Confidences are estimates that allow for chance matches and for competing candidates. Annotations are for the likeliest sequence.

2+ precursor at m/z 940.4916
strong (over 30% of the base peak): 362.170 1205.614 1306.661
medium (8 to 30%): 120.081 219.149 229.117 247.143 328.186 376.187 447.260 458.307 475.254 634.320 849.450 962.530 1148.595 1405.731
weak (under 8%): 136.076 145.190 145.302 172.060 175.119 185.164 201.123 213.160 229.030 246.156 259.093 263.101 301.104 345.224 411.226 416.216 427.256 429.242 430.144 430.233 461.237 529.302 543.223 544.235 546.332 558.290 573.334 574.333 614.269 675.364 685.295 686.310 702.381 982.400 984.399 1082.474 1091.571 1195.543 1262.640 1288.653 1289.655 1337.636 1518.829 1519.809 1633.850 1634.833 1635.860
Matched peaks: y1 at 175.119; y2 at 246.156; y3 at 345.224; y4 at 458.307; y5 at 573.334; y6 at 702.381; y7 at 849.450; y8 at 962.530; y9 at 1091.571; y10 at 1148.595; y11 at 1205.614; y12 at 1306.661; y13 at 1405.731; y15 at 1633.850; b2 at 247.143; b3 at 362.170; b4 at 475.254; b6 at 675.364; b15 at 1634.833; y12-H2O at 1288.653; a2 at 219.149; a4 at 447.260; internal LV-CO at 185.164; internal VT at 201.123; internal LV at 213.160; internal DL at 229.117; internal FD at 263.101; internal DLV at 328.186; internal FDL at 376.187; imm F at 120.081; y12-H2O iso1 at 1289.655
ID: VFDLVTGGELFEDIVAR (confidence 99%)
Mods: none
Precursor mass error: -2.2 ppm
Intensity explained: 79%
Backbone bonds with an ion: 15 of 16
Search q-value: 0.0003
Precursor neutral mass: 1878.969 Da
Specificity: one end was not made by the enzyme
Order taken from the database: V1-F2

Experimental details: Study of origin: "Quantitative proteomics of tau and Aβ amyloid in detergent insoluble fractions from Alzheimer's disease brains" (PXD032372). Taxon: Homo sapiens. Sample conditions: material: frontal cortex; clinical group: Alzheimer's disease. The digest was prepared with trypsin. Spectra were acquired by HCD fragmentation; the instrument was Orbitrap Eclipse.